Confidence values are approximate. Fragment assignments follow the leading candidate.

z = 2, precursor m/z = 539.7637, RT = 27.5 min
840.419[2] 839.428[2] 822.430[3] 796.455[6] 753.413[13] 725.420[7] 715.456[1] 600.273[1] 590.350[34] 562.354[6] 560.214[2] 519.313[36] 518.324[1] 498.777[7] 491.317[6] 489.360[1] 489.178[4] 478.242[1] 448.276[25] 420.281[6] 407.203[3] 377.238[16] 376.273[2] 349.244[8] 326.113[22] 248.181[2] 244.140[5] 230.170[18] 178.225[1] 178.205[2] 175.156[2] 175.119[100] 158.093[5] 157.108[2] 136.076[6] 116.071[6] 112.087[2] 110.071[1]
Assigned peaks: y1 +R 175.119 | y2 +C(triox) 326.113 | y3 +Y 489.178 | y4 +A 560.214 | b1 +(tmt)-F 377.238 | b2 +A 448.276 | b3 +A 519.313 | b4 +A 590.350 | b5 +Y 753.413 | y1-H2O 157.108 | y1-NH3 158.093 | a1 349.244 | a2 420.281 | a3 491.317 | a4 562.354 | a5 725.420 | imm(R-NH3) 112.087 | imm(Y) 136.076 | tag ion 230.170
Assignment: (tmt)-FAAAYC(triox)R [90%]
Mods: a TMT 6/10/11-plex tag on the N-terminus and trioxidation on C6
Theoretical neutral mass: 1077.5116 Da
Error: +1.1 ppm
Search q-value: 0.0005
Neutral mass: 1077.513 Da
Order taken from the database: none

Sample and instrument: The biological material was derived from Mus musculus. Sample conditions: run type: fraction series; material: soleus muscle. enzyme=trypsin. For these measurements the instrument was LTQ Orbitrap Elite and fragmentation was done by HCD.